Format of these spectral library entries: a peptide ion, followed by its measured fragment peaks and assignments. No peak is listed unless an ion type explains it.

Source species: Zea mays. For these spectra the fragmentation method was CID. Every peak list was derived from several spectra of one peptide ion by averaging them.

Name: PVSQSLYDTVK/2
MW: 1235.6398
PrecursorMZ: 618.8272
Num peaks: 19
284.155 9 b_3
412.207 9 b_4
462.249 17 y_4
594.317 8 b_6-H2O
609.808 10 prec-H2O(2+)
610.307 13 prec-NH3(2+)
612.329 6 b_6
625.310 27 y_5
738.387 11 y_6
807.414 7 y_7-H2O
825.421 40 y_7
890.416 13 b_8
936.466 14 y_8-NH3
953.477 17 y_8
991.460 6 b_9
1022.505 10 y_9-H2O
1023.487 8 y_9-NH3
1040.510 100 y_9
1139.585 27 y_10
Confidence: 0.99